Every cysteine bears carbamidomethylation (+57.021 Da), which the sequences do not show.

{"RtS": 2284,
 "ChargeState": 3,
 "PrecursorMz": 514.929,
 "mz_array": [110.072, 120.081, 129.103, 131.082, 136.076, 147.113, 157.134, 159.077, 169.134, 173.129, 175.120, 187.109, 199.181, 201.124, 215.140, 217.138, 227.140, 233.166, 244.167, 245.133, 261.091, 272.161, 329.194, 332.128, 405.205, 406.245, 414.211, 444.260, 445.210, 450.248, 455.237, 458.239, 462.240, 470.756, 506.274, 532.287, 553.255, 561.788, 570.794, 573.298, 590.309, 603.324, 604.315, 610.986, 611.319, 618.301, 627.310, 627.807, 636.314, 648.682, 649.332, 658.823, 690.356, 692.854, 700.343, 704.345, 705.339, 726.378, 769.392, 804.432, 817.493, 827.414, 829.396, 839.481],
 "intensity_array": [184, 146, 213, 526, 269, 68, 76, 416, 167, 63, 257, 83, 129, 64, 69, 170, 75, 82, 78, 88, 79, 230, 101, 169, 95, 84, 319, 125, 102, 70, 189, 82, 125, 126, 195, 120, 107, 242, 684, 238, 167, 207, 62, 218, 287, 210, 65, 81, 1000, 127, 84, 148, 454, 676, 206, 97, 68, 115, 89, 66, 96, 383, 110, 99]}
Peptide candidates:
- SALMEAIHSAGGKDR [very strong]
Mods: none; Elemental formula: C63H107N21O22S; Species: Homo sapiens; Order not fixed by the main ion series: S1-A2, G11-D14
Ions assigned: 175.120 [y1], 532.287 [y5], 603.324 [y6], 690.356 [y7], 827.414 [y8], 414.211 [y8++], 470.756 [y9++], 506.274 [y10++], 570.794 [y11++], 636.314 [y12++], 692.854 [y13++], 159.077 [b2], 272.161 [b3], 458.239 [y4-NH3], 405.205 [y8-H2O++], 462.240 [y9-NH3++], 561.788 [y11-H2O++], 627.807 [y12-NH3++], 131.082 [a2], 244.167 [a3], 217.138 [int LM-CO], 245.133 [int LM], 261.091 [int ME], 332.128 [int MEA], 445.210 [int ALME], 110.072 [immonium H]

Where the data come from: The sample material stems from Homo sapiens. Dissociation method: HCD.